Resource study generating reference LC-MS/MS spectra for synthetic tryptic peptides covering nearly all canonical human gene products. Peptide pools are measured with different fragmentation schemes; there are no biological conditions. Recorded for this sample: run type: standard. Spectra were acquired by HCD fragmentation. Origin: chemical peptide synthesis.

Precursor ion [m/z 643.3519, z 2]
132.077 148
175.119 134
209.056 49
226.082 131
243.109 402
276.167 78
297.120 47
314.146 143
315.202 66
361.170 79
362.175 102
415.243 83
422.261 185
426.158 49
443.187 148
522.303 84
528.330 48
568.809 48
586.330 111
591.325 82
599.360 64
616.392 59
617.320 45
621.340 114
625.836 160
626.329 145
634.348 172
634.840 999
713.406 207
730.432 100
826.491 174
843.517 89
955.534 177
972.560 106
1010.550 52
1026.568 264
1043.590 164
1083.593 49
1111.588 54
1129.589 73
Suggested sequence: NQAEINAIRTR
Conf.: high
PTMs: none | Elemental formula: C52H92N20O18 | Error: -0.5 ppm | Bonds covered: 8 of 10 | Neutral mass: 1284.689 Da
Fragment assignments:
132.077 148 ?
175.119 134 y(1)
209.056 49 ?
226.082 131 b(2)-NH3
243.109 402 b(2)
276.167 78 y(2)
297.120 47 b(3)-NH3
314.146 143 b(3)
315.202 66 ?
361.170 79 ?
362.175 102 ?
415.243 83 y(3)-NH3
422.261 185 y(7)^2
426.158 49 b(4)-NH3
443.187 148 b(4)
522.303 84 y(9)^2
528.330 48 y(4)-NH3
568.809 48 ?
586.330 111 y(10)^2
591.325 82 ?
599.360 64 y(5)-NH3
616.392 59 y(5)
617.320 45 ?
621.340 114 ?
625.836 160 ?
626.329 145 ?
634.348 172 parent-H2O^2
634.840 999 parent-NH3^2
713.406 207 y(6)-NH3
730.432 100 y(6)
826.491 174 y(7)-NH3
843.517 89 y(7)
955.534 177 y(8)-NH3
972.560 106 y(8)
1010.550 52 ?
1026.568 264 y(9)-NH3
1043.590 164 y(9)
1083.593 49 a(10)
1111.588 54 b(10)
1129.589 73 ?